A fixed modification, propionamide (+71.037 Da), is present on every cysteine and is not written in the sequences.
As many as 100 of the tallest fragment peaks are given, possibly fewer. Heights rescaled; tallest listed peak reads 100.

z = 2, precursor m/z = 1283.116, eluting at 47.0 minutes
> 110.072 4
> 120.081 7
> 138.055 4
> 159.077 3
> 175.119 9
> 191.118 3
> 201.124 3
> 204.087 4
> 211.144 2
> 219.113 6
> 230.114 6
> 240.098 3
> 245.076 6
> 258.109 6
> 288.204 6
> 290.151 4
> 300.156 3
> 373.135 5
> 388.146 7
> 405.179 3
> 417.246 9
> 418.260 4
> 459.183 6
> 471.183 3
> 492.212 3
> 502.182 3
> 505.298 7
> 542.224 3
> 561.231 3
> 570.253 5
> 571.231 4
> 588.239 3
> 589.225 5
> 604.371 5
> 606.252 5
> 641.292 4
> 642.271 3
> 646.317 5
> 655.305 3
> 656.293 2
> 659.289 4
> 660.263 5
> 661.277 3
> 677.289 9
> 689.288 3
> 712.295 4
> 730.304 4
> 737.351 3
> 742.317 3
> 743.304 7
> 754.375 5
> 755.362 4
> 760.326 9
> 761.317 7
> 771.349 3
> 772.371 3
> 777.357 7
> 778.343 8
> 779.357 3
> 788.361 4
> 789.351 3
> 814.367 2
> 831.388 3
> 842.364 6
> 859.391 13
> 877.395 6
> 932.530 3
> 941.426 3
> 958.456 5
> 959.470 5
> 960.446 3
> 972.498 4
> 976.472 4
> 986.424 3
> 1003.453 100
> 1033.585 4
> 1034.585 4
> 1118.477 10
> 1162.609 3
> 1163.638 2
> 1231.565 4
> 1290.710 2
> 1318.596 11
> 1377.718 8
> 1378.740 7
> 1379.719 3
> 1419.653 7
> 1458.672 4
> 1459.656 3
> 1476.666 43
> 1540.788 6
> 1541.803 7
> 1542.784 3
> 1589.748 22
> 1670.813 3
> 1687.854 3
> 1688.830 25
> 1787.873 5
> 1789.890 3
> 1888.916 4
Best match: AFASDNATVVIGTSLDPEMNDELR
Confidence: confident
Modifications: none
Molecular formula: C108H173N29O41S
Intensity explained: 61%
Bonds covered: 19 of 23
Order not shown by the fragments: A1-F2, S4-D5, P17-E18, N20-D21
Annotated peaks: y1 = 175.119; y2 = 288.204; y3 = 417.246; y5 = 646.317; y6 = 777.357; y8 = 1003.453; y9 = 1118.477; y10 = 1231.565; y11 = 1318.596; y12 = 1419.653; y13 = 1476.666; y14 = 1589.748; y15 = 1688.830; y16 = 1787.873; b2 = 219.113; b3 = 290.151; b5 = 492.212; b6 = 606.252; b7 = 677.289; b8 = 778.343; b10 = 976.472; y8-NH3 = 986.424; y15-H2O = 1670.813; b6-H2O = 588.239; b6-NH3 = 589.225; b7-NH3 = 660.263; b8-H2O = 760.326; b8-NH3 = 761.317; b9-H2O = 859.391; b10-H2O = 958.456; a2 = 191.118; internal-AS = 159.077; internal-TV = 201.124; internal-DE = 245.076; internal-ASDN = 388.146; F immonium = 120.081

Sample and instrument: The sample was digested using trypsin. Tandem mass spectra were obtained on Q Exactive.